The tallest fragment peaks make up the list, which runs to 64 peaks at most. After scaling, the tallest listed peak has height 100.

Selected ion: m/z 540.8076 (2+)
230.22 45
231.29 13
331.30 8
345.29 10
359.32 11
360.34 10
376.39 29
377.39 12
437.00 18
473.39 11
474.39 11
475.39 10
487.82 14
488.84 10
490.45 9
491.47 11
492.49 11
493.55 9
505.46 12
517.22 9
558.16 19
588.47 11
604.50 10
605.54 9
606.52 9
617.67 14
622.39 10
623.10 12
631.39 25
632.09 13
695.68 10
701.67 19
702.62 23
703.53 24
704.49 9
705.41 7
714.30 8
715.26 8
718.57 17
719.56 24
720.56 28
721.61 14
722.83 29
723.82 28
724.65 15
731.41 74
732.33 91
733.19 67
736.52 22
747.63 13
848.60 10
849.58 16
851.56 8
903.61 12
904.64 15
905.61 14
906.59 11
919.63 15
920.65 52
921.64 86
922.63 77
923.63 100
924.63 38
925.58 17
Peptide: (tmt)-MDLLFGR
P(correct): 90%
Could also be: none
Elemental formula: C46[13C]4H82N11[15N]O12S
Backbone bonds with an ion: 3 of 6
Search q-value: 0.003
Measured neutral mass: 1079.601 Da
Order taken from the database: D2-L4, G6-R7
Fragment annotation:
230.22 45 n/a
231.29 13 n/a
331.30 8 n/a
345.29 10 n/a
359.32 11 n/a
360.34 10 n/a
376.39 29 n/a
377.39 12 n/a
437.00 18 n/a
473.39 11 n/a
474.39 11 n/a
475.39 10 n/a
487.82 14 n/a
488.84 10 n/a
490.45 9 n/a
491.47 11 n/a
492.49 11 n/a
493.55 9 n/a
505.46 12 n/a
517.22 9 n/a
558.16 19 n/a
588.47 11 n/a
604.50 10 n/a
605.54 9 n/a
606.52 9 n/a
617.67 14 n/a
622.39 10 n/a
623.10 12 n/a
631.39 25 n/a
632.09 13 n/a
695.68 10 n/a
701.67 19 n/a
702.62 23 b4+
703.53 24 n/a
704.49 9 n/a
705.41 7 n/a
714.30 8 n/a
715.26 8 n/a
718.57 17 n/a
719.56 24 n/a
720.56 28 y6+
721.61 14 y6+ iso1
722.83 29 n/a
723.82 28 n/a
724.65 15 n/a
731.41 74 n/a
732.33 91 n/a
733.19 67 n/a
736.52 22 n/a
747.63 13 n/a
848.60 10 n/a
849.58 16 b5+
851.56 8 n/a
903.61 12 n/a
904.64 15 n/a
905.61 14 n/a
906.59 11 n/a
919.63 15 n/a
920.65 52 n/a
921.64 86 n/a
922.63 77 n/a
923.63 100 n/a
924.63 38 n/a
925.58 17 n/a

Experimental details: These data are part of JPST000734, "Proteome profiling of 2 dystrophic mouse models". Sample: Mus musculus. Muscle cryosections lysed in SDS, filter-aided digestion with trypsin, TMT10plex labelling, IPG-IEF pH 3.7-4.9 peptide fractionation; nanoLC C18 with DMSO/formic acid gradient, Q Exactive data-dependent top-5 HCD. Digest: trypsin. How were the spectra acquired? On Q Exactive, using CID. The fragment scans are low resolution (about ±0.5 m/z).